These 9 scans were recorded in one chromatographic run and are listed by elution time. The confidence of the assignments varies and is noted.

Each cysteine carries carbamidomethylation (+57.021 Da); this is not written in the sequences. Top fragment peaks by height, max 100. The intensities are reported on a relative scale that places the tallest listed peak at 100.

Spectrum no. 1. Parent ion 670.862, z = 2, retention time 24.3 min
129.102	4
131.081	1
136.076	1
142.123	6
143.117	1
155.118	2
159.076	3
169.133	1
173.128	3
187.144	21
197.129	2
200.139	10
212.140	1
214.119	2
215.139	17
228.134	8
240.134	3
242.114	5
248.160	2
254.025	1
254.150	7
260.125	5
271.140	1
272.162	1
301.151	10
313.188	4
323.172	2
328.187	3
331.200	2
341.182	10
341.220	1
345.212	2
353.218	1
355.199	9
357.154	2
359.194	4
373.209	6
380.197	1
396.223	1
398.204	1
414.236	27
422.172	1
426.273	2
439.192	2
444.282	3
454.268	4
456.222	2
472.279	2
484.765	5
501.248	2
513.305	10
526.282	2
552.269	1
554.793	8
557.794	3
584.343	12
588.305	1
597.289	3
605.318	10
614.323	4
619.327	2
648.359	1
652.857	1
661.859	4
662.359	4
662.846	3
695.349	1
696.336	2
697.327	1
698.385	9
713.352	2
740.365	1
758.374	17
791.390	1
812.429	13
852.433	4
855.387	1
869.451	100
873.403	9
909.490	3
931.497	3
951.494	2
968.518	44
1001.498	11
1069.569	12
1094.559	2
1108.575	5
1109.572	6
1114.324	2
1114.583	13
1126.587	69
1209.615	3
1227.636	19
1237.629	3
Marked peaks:
* 129.102 = y1-H2O
* 131.081 = int(TG-CO)
* 159.076 = int(TG)
* 187.144 = a2
* 197.129 = b2-H2O
* 215.139 = b2
* 242.114 = int(TGT-H2O)
* 254.150 = b3-H2O
* 260.125 = int(TGT)
* 271.140 = int(VGN)
* 272.162 = b3
* 301.151 = y3
* 341.182 = y7-NH3²⁺
* 345.212 = a4
* 355.199 = b4-H2O
* 357.154 = int(GNNA)
* 359.194 = int(TGTV)
* 373.209 = b4
* 396.223 = y4-H2O
* 398.204 = y8-NH3²⁺
* 414.236 = y4
* 444.282 = a5
* 454.268 = b5-H2O
* 472.279 = b5
* 484.765 = y10²⁺
* 513.305 = y5
* 526.282 = y11-H2O²⁺
* 554.793 = y12-H2O²⁺
* 584.343 = y6
* 605.318 = y13-H2O²⁺
* 614.323 = y13²⁺
* 661.859 = prec-H2O²⁺
* 662.359 = prec-H2O²⁺ isotope
* 698.385 = y7
* 740.365 = b8-NH3
* 812.429 = y8
* 869.451 = y9
* 909.490 = b10-H2O
* 951.494 = y10-NH3
* 968.518 = y10
* 1069.569 = y11
* 1108.575 = y12-H2O
* 1109.572 = y12-NH3
* 1126.587 = y12
* 1209.615 = y13-H2O
* 1227.636 = y13
Plausible peptides: {"ITGTVGNNAVLN[Ammonia-loss]GK": "leaning"}

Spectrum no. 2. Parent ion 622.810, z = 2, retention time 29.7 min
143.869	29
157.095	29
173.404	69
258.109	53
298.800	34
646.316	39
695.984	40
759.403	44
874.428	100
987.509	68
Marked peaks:
* 258.109 = b2
* 646.316 = y5
* 759.403 = y6
* 874.428 = y7
* 987.509 = y8
Plausible peptides: {"EQIDLDVREQ": "fairly confident"}
Elemental formula: C51H85N15O21 | Cleavages seen: 4 of 9 | Protein: Small ribosomal subunit protein uS4 (rpsD, A0A0D8FYR5) | Species: Ferrimicrobium acidiphilum | Termini: one end was not made by the enzyme | Residues whose order the peaks leave open: E1-Q2, D6-Q10

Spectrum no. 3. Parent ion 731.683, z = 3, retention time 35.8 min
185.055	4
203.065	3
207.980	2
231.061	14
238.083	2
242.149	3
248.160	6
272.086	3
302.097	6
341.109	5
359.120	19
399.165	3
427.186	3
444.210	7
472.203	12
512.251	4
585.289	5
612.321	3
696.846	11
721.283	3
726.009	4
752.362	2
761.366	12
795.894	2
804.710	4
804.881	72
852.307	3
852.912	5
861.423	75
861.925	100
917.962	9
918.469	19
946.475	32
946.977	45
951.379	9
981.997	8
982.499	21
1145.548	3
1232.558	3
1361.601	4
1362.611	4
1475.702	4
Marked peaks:
* 203.065 = a2
* 231.061 = b2
* 242.149 = int(QL)
* 248.160 = y2
* 302.097 = b3
* 341.109 = b4-H2O
* 359.120 = b4
* 444.210 = a5
* 472.203 = b5
* 585.289 = b6
* 696.846 = y11²⁺
* 726.009 = prec-NH3³⁺
* 752.362 = y12-H2O²⁺
* 761.366 = y12²⁺
* 804.881 = y13²⁺
* 852.912 = y14-NH3²⁺
* 861.423 = y14²⁺
* 861.925 = y14²⁺ isotope
* 917.962 = y15²⁺
* 918.469 = y15²⁺ isotope
* 946.475 = y16²⁺
* 946.977 = y16²⁺ isotope
* 981.997 = y17²⁺
Plausible peptides: {"DDAGLLSECSQLRQ[Deamidated]ELETK": "tentative", "DDAGLLSECSQ[Deamidated]LRQELETK": "tentative"}
The peaks do not settle the modification site.
Protein: DNA recombination protein RmuC (rmuC, A0A0D8FXR2) | Species: Ferrimicrobium acidiphilum

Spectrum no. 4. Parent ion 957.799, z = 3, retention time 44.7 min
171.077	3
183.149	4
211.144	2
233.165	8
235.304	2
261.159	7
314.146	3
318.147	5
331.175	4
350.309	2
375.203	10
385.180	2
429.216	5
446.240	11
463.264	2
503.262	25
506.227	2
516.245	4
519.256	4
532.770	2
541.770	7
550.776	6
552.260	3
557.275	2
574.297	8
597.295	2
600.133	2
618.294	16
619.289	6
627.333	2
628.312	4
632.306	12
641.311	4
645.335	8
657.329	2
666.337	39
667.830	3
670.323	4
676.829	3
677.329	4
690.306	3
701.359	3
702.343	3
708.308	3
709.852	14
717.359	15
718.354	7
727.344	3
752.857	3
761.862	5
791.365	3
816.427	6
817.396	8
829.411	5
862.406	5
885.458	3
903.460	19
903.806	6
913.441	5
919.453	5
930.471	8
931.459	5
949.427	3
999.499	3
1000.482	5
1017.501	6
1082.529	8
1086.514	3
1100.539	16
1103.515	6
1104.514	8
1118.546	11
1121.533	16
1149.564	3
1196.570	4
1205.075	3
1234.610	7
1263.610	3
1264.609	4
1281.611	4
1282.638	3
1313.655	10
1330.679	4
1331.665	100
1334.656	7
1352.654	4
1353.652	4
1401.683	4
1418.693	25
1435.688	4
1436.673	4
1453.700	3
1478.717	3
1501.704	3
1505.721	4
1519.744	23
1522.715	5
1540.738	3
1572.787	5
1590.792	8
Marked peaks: none
Plausible peptides: unidentified

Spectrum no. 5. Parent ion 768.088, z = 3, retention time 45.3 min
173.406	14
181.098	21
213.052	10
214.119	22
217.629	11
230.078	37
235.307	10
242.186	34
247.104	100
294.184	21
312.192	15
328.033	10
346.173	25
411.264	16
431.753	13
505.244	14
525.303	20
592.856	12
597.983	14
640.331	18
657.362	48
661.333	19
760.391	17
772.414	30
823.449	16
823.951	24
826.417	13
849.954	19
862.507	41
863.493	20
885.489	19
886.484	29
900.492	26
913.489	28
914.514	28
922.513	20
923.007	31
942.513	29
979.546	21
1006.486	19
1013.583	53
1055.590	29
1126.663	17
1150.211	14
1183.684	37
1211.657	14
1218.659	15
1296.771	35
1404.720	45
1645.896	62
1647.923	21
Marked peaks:
* 214.119 = int(VN)
* 230.078 = y2-NH3
* 242.186 = b2
* 247.104 = y2
* 294.184 = int(PTI-H2O)
* 312.192 = int(PTI)
* 346.173 = y3
* 505.244 = int(PPYF)
* 525.303 = int(PTIVN)
* 640.331 = y6-NH3
* 657.362 = y6
* 823.449 = b15²⁺
* 823.951 = b15²⁺ isotope
* 913.489 = b17-H2O²⁺
* 914.514 = b8
* 922.513 = b17²⁺
* 923.007 = b17²⁺ isotope
* 1006.486 = y9
* 1013.583 = b9
* 1126.663 = b10
* 1183.684 = b11
* 1296.771 = b12
* 1645.896 = b15
Plausible peptides: {"IKPPYFPAVIGLYGEPTIVNN": "confident"}
Elemental formula: C111H168N24O29 | Cleavages seen: 10 of 20 | Protein: NADH-quinone oxidoreductase subunit 1 (nqo1, A0A0D8FWY3) | Species: Ferrimicrobium acidiphilum | Termini: one end was not made by the enzyme | Residues whose order the peaks leave open: I1-K2, P3-A8, Y13-E15, P16-T17

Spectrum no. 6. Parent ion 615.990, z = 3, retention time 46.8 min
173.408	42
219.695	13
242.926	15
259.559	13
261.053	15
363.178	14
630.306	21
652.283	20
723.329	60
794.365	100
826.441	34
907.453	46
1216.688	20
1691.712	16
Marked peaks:
* 363.178 = y3
* 630.306 = b7
* 652.283 = y5
* 723.329 = y6
* 794.365 = y7
* 826.441 = b9
* 907.453 = y8
Plausible peptides: {"TAADVTAPVLLAAW[Dioxidation]AMGR": "doubtful"}

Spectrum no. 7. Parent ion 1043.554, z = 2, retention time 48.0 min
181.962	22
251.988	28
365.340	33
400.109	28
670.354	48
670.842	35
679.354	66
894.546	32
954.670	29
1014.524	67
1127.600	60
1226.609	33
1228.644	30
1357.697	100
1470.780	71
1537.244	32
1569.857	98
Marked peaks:
* 670.354 = b12-H2O²⁺
* 670.842 = b12-NH3²⁺
* 679.354 = b12²⁺
* 1014.524 = b9
* 1127.600 = b10
* 1228.644 = b11
* 1357.697 = b12
* 1470.780 = b13
* 1569.857 = b14
Plausible peptides: {"VRQDAITTEITEIVGGAEAL": "fairly confident"}
Elemental formula: C89H152N24O33 | Cleavages seen: 6 of 19 | Protein: ATP synthase gamma chain (atpG, A0A0D8FW94) | Species: Ferrimicrobium acidiphilum | Termini: one end was not made by the enzyme | Residues whose order the peaks leave open: V1-E9, G15-L20

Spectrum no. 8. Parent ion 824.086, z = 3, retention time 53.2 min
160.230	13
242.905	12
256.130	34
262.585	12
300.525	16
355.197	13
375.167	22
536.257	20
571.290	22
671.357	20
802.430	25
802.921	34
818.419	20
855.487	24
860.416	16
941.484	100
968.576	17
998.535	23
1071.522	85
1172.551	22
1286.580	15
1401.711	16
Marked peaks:
* 375.167 = b3
* 571.290 = b5-H2O
* 671.357 = y5
* 818.419 = prec-NH3³⁺
* 855.487 = y7
* 941.484 = y16²⁺
* 968.576 = y8
Plausible peptides: {"NPYTLPATWDDDLLAILM[Oxidation]HVR": "fairly confident"}
Elemental formula: C112H172N28O33S | Cleavages seen: 5 of 20 | Protein: Oligopeptide-binding protein AppA (appA2, A0A0D8FSY8) | Species: Ferrimicrobium acidiphilum | Residues whose order the peaks leave open: N1-Y3, T4-L5, P6-L13, A15-I16, L17-R21

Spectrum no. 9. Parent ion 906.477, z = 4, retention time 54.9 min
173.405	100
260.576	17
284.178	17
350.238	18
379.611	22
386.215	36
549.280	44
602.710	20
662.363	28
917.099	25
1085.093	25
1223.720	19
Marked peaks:
* 386.215 = y3
* 549.280 = y4
* 662.363 = y5
* 1085.093 = b20²⁺
Plausible peptides: {"TLSPELVAILACPVDHEPLLYLDAESLLYNPR with an M+1 precursor": "tentative"}

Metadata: The sample was obtained from Ferrimicrobium acidiphilum DSM 19497. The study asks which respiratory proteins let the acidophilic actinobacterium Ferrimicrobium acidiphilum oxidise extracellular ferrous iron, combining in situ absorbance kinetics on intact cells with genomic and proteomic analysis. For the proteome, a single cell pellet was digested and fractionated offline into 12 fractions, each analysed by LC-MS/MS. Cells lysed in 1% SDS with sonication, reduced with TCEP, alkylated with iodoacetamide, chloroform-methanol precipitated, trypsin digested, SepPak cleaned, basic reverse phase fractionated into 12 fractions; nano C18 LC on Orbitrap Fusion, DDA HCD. The proteins had been digested by trypsin. Peptides were fragmented with HCD and the spectra were recorded on Orbitrap Fusion.